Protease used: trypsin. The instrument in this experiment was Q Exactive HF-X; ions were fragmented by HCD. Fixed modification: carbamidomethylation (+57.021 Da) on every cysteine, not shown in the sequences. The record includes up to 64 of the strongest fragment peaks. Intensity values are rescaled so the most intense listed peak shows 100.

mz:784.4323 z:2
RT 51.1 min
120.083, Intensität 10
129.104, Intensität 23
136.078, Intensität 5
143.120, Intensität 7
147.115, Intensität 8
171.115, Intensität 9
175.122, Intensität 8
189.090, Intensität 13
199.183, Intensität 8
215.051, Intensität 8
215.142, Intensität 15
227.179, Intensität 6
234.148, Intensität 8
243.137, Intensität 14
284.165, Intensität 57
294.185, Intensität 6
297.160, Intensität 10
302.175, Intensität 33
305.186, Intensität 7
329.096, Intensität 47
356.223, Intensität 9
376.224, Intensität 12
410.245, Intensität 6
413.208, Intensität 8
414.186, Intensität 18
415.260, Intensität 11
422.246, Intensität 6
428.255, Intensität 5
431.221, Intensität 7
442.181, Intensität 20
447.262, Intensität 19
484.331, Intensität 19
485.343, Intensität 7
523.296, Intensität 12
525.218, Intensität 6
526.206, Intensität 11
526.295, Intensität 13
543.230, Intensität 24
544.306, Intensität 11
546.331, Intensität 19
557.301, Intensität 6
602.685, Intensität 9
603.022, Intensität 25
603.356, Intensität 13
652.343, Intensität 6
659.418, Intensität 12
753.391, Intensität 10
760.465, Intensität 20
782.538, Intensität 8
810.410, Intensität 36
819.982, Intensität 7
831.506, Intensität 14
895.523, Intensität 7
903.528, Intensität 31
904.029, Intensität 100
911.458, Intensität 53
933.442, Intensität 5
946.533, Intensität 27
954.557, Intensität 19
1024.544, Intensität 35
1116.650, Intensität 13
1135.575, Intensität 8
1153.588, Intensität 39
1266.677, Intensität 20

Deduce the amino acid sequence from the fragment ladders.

The precursor appears at m/z 784.4323 with charge 2+; its neutral mass is 1566.850 Da.

Here is the y series, read from the C-terminus and starting from water plus a proton (19.018):
y1 147.115: +128.097 = K
y2 294.185: +147.070 = F
y3 422.246: +128.061 = Q
y4 523.296: +101.050 = T
y5 652.343: +129.047 = E
y6 753.391: +101.048 = T
y7 810.410: +57.019 = G
y8 911.458: +101.048 = T
y9 1024.544: +113.086 = L/I
y10 1153.588: +129.044 = E
y11 1266.677: +113.089 = L/I
Beyond the last y ion, up to the whole peptide (MH+): 301.18 = an unassigned stretch

b series, read from the N-terminus, beginning at a proton (1.007):
b2 189.090: +188.083 = possibly S + T
b3 302.175: +113.085 = L/I
b4 415.260: +113.085 = L/I
b5 544.306: +129.046 = E

That gives [188.083]LLELTGTETQFK; these steps do not settle the rest. L = Leu or Ile.

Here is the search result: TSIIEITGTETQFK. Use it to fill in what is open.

TS weighs 188.080, for the gap of 188.083.
Its calculated mass is 1566.814 Da, and the precursor gives 1566.850.

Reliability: 0.90
Labelled peaks:
* 120.083 = F immonium
* 129.104 = y1-H2O
* 147.115 = y1
* 189.090 = b2
* 284.165 = b3-H2O
* 294.185 = y2
* 302.175 = b3
* 356.223 = int. IIE
* 415.260 = b4
* 422.246 = y3
* 523.296 = y4
* 526.295 = b5-H2O
* 544.306 = b5
* 652.343 = y5
* 753.391 = y6
* 810.410 = y7
* 911.458 = y8
* 1024.544 = y9
* 1135.575 = y10-H2O
* 1153.588 = y10
* 1266.677 = y11